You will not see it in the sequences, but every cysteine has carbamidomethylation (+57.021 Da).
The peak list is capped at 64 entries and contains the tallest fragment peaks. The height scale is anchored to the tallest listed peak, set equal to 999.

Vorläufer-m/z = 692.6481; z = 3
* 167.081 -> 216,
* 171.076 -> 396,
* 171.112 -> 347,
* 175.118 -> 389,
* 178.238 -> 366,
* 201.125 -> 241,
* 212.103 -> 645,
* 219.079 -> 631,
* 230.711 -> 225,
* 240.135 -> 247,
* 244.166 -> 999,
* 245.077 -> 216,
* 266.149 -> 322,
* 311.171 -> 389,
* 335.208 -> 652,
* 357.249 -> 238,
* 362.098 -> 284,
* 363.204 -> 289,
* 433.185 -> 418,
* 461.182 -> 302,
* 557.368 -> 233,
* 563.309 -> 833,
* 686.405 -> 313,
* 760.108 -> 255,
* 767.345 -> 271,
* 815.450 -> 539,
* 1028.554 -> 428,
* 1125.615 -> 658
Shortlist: {"DMDEPS(+79.97)PVPNVEEVTLPK": "90%"}
Error: +2.6 ppm
Share of listed intensity explained: 61%
Bonds covered: 8 of 17
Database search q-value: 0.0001
From protein: SWI/SNF complex subunit SMARCC2 (Smarcc2, Q6PDG5)
Residues the ladder does not order: D1-D3, E4-V8, N10-V11, V14-T15, P17-K18
Annotation:
m/z 201.125: int VT
m/z 212.103: int PN
m/z 219.079: a2
m/z 244.166: y2
m/z 245.077: int DE
m/z 311.171: int VPN
m/z 357.249: y3
m/z 362.098: b3
m/z 461.182: int PS(+79.97)PV
m/z 557.368: y5
m/z 563.309: y10(2+)
m/z 686.405: y6
m/z 815.450: y7
m/z 1028.554: y9
m/z 1125.615: y10

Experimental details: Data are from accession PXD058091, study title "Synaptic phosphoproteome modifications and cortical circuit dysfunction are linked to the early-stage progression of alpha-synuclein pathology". The biological source of the sample is Mus musculus. Experimental condition: strain: C57; material: sensorimotor cortex homogenate; treatment: alpha-synuclein preformed fibrils; time: 3 months post-injection; extract: phosphopeptide enrichment (PolyMAC). Proteins were cut into peptides with trypsin. Instrument = Orbitrap Fusion Lumos; fragmentation = HCD.